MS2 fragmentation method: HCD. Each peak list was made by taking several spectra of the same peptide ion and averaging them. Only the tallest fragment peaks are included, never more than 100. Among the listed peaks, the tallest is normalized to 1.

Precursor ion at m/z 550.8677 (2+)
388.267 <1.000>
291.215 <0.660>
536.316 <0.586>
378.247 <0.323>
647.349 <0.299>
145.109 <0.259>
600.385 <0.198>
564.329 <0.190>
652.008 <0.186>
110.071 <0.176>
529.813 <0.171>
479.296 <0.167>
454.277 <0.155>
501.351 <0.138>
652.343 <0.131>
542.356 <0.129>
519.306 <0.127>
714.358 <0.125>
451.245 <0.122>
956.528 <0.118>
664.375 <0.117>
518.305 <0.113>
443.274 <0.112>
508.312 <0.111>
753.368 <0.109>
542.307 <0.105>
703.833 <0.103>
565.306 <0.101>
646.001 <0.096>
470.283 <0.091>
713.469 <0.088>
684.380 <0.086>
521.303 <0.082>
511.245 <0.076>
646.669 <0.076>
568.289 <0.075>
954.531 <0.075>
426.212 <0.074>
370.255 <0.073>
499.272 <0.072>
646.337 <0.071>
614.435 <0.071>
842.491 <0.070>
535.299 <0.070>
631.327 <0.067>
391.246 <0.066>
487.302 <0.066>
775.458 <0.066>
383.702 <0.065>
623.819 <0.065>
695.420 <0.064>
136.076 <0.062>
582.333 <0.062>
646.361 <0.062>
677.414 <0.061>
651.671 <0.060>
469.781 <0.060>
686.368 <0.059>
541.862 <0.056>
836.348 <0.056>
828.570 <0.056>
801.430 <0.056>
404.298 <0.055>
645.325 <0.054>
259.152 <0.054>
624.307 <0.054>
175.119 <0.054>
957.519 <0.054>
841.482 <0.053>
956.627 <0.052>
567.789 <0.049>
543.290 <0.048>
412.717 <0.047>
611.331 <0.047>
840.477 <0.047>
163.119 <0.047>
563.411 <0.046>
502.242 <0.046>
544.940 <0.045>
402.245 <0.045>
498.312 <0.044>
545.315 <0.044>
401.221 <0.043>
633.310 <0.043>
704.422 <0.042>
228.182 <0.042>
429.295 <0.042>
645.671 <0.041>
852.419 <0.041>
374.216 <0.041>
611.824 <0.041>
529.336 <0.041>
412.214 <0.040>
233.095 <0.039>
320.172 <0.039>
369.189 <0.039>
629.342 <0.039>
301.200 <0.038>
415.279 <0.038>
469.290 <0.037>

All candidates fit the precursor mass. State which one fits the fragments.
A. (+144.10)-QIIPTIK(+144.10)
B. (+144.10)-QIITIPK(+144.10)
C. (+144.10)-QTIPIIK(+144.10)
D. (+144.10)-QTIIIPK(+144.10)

Answer: D
Matching b and y ions: 3 for A, 6 for B, 6 for C and 9 for D.

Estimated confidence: 0.99
Matched peaks: 145.109 cleaved tag, 291.215 y1, 370.255 y2-H2O, 374.216 b2, 388.267 y2, 469.290 b3-H2O, 487.302 b3, 501.351 y3, 541.862 precursor-H2O++, 542.356 precursor-NH3++, 600.385 b4, 614.435 y4, 713.469 b5, 828.570 y6